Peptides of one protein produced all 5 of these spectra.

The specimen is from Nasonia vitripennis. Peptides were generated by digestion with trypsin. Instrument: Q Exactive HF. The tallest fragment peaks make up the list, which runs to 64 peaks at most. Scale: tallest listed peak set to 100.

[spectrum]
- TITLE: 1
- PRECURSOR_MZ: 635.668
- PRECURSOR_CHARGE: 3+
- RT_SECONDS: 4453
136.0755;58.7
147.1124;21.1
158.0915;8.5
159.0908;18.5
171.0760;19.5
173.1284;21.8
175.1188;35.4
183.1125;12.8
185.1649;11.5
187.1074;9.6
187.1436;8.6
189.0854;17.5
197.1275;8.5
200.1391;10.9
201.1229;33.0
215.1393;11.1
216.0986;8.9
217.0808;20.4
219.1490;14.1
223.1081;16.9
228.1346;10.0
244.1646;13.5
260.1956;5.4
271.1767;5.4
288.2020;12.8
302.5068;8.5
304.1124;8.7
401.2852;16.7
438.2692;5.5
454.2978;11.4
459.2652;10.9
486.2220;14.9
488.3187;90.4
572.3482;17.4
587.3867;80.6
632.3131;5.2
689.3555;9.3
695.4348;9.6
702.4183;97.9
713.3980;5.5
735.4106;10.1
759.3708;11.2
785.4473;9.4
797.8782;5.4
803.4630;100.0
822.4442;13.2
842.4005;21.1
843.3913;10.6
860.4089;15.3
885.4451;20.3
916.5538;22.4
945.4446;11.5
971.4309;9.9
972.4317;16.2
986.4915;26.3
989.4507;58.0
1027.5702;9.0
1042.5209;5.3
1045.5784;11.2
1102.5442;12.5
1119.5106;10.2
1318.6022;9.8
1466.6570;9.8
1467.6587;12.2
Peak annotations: 175.1188 (y1 +R) | 288.2020 (y2 +L) | 401.2852 (y3 +I) | 488.3187 (y4 +S) | 587.3867 (y5 +V) | 702.4183 (y6 +D) | 803.4630 (y7 +T) | 916.5538 (y8 +L) | 1045.5784 (y9 +E) | 759.3708 (b6) | 860.4089 (b7 +T) | 989.4507 (b8 +E) | 1102.5442 (b9 +L) | 1318.6022 (b11 +TD) | 158.0915 (y1-NH3) | 271.1767 (y2-NH3) | 785.4473 (y7-H2O) | 1027.5702 (y9-H2O) | 842.4005 (b7-H2O) | 843.3913 (b7-NH3) | 971.4309 (b8-H2O) | 972.4317 (b8-NH3) | 486.2220 (b8-H2O++) | 173.1284 (int(SI-CO)) | 183.1125 (int(SI-H2O)) | 187.1074 (int(VS)) | 187.1436 (int(LT-CO)) | 189.0854 (int(TD-CO)) | 197.1275 (int(LT-H2O)) | 200.1391 (int(LN-CO)) | 201.1229 (int(SI)) | 215.1393 (int(LT)) | 217.0808 (int(TD)) | 228.1346 (int(LN)) | 159.0908 (imm(W))
What it could be:
1) KLNC[Carbamidomethyl]WGTELTDVSILR [confident, 99%]

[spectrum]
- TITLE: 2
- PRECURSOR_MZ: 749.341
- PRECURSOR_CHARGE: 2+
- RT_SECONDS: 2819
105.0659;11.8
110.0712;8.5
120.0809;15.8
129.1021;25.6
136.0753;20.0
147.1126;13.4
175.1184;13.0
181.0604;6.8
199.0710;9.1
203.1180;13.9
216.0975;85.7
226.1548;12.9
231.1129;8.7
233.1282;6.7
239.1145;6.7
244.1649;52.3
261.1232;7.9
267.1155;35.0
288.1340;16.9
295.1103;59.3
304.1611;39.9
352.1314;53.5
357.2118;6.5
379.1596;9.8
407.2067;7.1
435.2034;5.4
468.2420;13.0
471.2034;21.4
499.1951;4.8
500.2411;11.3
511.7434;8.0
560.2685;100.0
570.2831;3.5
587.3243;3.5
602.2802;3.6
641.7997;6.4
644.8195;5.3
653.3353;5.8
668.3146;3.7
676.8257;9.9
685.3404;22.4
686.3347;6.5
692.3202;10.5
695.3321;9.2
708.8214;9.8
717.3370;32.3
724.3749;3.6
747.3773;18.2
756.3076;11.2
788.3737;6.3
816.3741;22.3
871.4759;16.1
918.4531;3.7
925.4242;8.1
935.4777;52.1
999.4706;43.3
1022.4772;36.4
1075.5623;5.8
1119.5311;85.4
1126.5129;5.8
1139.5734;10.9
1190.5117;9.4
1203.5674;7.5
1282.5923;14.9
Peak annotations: 175.1184 (y1 +R) | 304.1611 (y2 +E) | 695.3321 (y5 +YID) | 925.4242 (y7 +TE) | 1022.4772 (y8 +P) | 511.7434 (y8++) | 1119.5311 (y9 +P) | 560.2685 (y9++) | 1282.5923 (y10 +Y) | 641.7997 (y10++) | 216.0975 (b2 +SQ) | 379.1596 (b3 +Y) | 199.0710 (b2-NH3) | 136.0753 (imm(Y))
What it could be:
1) SQYPPTEYIDER [fairly confident, 90%]

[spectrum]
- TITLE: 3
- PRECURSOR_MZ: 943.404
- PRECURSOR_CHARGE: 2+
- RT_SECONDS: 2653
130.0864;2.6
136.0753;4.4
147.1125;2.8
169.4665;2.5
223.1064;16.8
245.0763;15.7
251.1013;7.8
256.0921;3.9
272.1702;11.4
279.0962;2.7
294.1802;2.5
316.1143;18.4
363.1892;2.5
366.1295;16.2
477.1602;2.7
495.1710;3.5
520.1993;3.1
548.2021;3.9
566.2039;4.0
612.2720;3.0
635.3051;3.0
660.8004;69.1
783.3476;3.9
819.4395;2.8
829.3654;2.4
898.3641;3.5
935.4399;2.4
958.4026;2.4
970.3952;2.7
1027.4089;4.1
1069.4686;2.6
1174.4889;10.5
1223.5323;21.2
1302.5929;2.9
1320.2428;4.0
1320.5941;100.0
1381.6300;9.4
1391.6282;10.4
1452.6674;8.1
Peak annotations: 147.1125 (y1 +K) | 363.1892 (y3 +TD) | 783.3476 (y6 +YQE) | 898.3641 (y7 +D) | 1027.4089 (y8 +E) | 1223.5323 (y10 +PV) | 612.2720 (y10++) | 1320.5941 (y11 +P) | 660.8004 (y11++) | 1391.6282 (y12 +A) | 251.1013 (b2 +SY) | 366.1295 (b3 +D) | 495.1710 (b4 +E) | 566.2039 (b5 +A) | 130.0864 (y1-NH3) | 1302.5929 (y11-H2O) | 477.1602 (b4-H2O) | 548.2021 (b5-H2O) | 223.1064 (a2) | 245.0763 (int(DE)) | 279.0962 (int(YD)) | 294.1802 (int(PPV)) | 316.1143 (int(DEA)) | 136.0753 (imm(Y))
What it could be:
1) SYDEAPPVEDYQETDK [confident, 99%]

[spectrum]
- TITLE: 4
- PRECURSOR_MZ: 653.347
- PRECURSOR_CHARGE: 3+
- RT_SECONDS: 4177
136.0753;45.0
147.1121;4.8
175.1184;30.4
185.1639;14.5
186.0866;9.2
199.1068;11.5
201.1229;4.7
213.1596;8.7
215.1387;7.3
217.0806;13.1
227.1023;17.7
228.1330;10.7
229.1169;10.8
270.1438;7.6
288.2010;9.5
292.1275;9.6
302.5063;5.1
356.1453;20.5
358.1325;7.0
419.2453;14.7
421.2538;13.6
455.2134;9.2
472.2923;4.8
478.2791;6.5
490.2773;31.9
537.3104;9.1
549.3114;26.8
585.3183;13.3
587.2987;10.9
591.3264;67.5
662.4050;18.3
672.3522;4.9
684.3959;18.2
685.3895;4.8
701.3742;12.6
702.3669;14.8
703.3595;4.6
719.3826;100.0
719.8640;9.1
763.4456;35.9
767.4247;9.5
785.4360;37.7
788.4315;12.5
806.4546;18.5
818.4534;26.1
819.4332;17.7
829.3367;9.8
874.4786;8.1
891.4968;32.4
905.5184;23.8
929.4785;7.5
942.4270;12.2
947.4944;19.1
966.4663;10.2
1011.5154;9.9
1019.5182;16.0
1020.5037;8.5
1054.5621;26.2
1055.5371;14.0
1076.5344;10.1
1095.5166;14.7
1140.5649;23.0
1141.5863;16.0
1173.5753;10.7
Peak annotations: 175.1184 (y1 +R) | 288.2010 (y2 +L) | 419.2453 (y3 +M) | 490.2773 (y4 +A) | 591.3264 (y5 +T) | 719.3826 (y6 +Q) | 818.4534 (y7 +V) | 947.4944 (y8 +E) | 1076.5344 (y9 +E) | 1173.5753 (y10 +P) | 587.2987 (y10++) | 229.1169 (b2 +LD) | 585.3183 (b5 +DKI) | 684.3959 (b6 +V) | 785.4360 (b7 +T) | 1011.5154 (b9 +PE) | 1140.5649 (b10 +E) | 701.3742 (y6-H2O) | 702.3669 (y6-NH3) | 929.4785 (y8-H2O) | 455.2134 (b4-NH3) | 767.4247 (b7-H2O) | 201.1229 (a2) | 185.1639 (int(IV-CO)) | 199.1068 (int(TP)) | 213.1596 (int(IV)) | 227.1023 (int(PE)) | 228.1330 (int(VQ)) | 356.1453 (int(PEE))
What it could be:
1) LDDKIVTPEEVQTAMLR [confident, 99%]

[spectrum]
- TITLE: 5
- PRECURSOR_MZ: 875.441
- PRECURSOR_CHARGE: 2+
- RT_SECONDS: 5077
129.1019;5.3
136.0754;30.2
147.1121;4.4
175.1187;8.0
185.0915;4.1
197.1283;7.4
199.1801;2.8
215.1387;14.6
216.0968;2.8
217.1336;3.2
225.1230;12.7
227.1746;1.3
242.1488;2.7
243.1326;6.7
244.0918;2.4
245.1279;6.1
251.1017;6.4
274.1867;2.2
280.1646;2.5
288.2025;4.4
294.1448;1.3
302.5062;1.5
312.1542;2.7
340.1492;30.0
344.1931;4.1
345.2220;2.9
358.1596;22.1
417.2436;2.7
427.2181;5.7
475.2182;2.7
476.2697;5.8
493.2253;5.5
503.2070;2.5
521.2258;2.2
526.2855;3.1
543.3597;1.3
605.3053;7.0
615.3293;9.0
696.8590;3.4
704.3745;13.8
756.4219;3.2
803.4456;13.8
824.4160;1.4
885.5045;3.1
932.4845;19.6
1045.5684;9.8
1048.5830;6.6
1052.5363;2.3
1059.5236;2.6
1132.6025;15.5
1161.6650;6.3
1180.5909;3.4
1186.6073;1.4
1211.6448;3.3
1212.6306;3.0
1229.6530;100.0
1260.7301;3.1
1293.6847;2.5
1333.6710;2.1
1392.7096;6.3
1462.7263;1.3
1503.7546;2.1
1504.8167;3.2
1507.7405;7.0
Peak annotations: 175.1187 (y1 +R) | 274.1867 (y2 +V) | 345.2220 (y3 +A) | 605.3053 (y5 +EM) | 704.3745 (y6 +V) | 803.4456 (y7 +V) | 932.4845 (y8 +E) | 1045.5684 (y9 +L) | 1132.6025 (y10 +S) | 1229.6530 (y11 +P) | 615.3293 (y11++) | 1392.7096 (y12 +Y) | 696.8590 (y12++) | 1507.7405 (y13 +D) | 243.1326 (b2 +EL) | 358.1596 (b3 +D) | 521.2258 (b4 +Y) | 1211.6448 (y11-H2O) | 1212.6306 (y11-NH3) | 225.1230 (b2-H2O) | 340.1492 (b3-H2O) | 503.2070 (b4-H2O) | 215.1387 (a2) | 493.2253 (a4) | 185.0915 (int(PS)) | 427.2181 (int(PSLE)) | 526.2855 (int(PSLEV)) | 136.0754 (imm(Y))
What it could be:
1) ELDYPSLEVVEMAVR [confident, 99%]

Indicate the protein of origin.
Protein tilB homolog (100118264, A0A7M7LJ51).

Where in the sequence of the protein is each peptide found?
KLNCWGTELTDVSILR (23-38), LDDKIVTPEEVQTAMLR (120-136), SYDEAPPVEDYQETDK (188-203), SQYPPTEYIDER (285-296), ELDYPSLEVVEMAVR (367-381).

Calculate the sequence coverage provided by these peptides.
They account for 76 of the protein's 389 residues (20%).